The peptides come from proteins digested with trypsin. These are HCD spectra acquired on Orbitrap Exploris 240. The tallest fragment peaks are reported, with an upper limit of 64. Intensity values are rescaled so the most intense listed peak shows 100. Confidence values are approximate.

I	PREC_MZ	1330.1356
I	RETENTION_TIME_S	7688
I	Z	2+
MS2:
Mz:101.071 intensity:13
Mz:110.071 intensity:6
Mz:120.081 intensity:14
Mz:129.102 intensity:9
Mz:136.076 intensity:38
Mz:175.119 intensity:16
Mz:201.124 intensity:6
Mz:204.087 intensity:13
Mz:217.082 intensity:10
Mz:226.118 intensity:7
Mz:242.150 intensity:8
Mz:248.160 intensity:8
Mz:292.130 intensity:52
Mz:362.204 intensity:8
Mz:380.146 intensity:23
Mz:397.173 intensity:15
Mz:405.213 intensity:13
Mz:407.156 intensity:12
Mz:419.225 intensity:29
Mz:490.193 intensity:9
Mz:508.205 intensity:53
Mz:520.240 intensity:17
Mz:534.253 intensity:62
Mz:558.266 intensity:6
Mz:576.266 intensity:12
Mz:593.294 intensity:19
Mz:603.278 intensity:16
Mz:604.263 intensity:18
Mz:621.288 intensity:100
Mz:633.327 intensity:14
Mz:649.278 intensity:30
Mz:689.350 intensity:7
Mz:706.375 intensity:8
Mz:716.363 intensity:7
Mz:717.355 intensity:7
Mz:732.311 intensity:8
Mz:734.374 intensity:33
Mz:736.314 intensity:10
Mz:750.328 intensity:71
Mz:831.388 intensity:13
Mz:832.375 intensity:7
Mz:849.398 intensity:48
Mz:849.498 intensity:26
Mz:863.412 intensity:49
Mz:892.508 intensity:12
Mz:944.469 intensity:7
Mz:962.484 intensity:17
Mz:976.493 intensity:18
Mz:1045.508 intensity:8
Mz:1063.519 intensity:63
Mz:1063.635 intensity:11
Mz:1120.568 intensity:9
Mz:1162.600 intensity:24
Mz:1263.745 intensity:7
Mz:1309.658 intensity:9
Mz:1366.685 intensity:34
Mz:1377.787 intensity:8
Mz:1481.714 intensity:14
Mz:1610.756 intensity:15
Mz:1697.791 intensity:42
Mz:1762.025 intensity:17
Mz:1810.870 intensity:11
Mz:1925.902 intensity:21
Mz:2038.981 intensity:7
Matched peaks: [(248.16, "y2"), (362.20, "y3"), (419.23, "y4"), (534.25, "y5"), (649.28, "y6"), (750.33, "y7"), (863.41, "y8"), (976.49, "y9"), (1063.52, "y10"), (1162.60, "y11"), (1309.66, "y12"), (1366.69, "y13"), (1481.71, "y14"), (1610.76, "y15"), (1697.79, "y16"), (1810.87, "y17"), (1925.90, "y18"), (2038.98, "y19"), (217.08, "b2"), (380.15, "b3"), (508.21, "b4"), (621.29, "b5"), (734.37, "b6"), (849.40, "b7"), (962.48, "b8"), (129.10, "y1-H2O"), (732.31, "y7-H2O"), (1045.51, "y10-H2O"), (490.19, "b4-H2O"), (603.28, "b5-H2O"), (604.26, "b5-NH3"), (716.36, "b6-H2O"), (831.39, "b7-H2O"), (832.38, "b7-NH3"), (944.47, "b8-H2O"), (593.29, "a5"), (706.38, "a6"), (201.12, "internal IS"), (242.15, "internal QL"), (292.13, "internal YQ"), (405.21, "internal YQL"), (407.16, "internal DYQ"), (520.24, "internal DYQL"), (101.07, "imm(Q)"), (120.08, "imm(F)"), (136.08, "imm(Y)")]
Top hit: TDYQLIDISEDGFVSLLTDN(+0.98)GNTK
Probability: 99%
Alternative assignments: -
Mods: deamidation on N20 | Elemental formula: C115H179N27O45 | Monoisotopic mass: 2658.2548 Da | Intensity explained: 84% | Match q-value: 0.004 | Neutral mass: 2658.257 Da | Order taken from the database: T1-D2, T23-K24